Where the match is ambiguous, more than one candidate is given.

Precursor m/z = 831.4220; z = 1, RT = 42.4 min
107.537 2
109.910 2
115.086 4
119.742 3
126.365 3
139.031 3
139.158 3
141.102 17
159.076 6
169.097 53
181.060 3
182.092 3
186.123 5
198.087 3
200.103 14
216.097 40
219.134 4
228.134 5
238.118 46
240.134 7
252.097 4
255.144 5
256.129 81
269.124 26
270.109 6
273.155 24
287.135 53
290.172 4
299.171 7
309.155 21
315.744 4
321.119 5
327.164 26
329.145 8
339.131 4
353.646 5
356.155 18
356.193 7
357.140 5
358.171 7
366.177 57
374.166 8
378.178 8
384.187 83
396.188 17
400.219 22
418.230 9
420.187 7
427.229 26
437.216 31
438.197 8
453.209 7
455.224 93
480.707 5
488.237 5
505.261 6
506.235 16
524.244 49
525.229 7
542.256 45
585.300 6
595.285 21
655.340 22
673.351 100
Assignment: SAPASQASL 99%
Modifications: none | Molecular formula: C34H58N10O14 | Order not fixed by the main ion series: S1-A2, S8-L9
Fragment ions: b(2) 159.076; y(2) 219.134; a(3) 228.134; internal APA 240.134; b(3) 256.129; internal ASQ-H2O 269.124; internal ASQ 287.135; y(3) 290.172; a(4) 299.171; b(4)-H2O 309.155; b(4) 327.164; internal ASQA 358.171; internal SQAS 374.166; internal PASQ 384.187; b(5)-H2O 396.188; y(4)-H2O 400.219; y(4) 418.230; internal PASQA 455.224; y(5)-NH3 488.237; y(5) 505.261; b(6)-H2O 524.244; b(6)-NH3 525.229; b(6) 542.256; b(7)-H2O 595.285; y(7)-H2O 655.340; y(7) 673.351

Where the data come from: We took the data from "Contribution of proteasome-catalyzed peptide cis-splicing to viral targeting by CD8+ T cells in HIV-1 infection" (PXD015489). The sample derives from Homo sapiens. The samples were not digested with a protease. The instrument used was Orbitrap Fusion Lumos.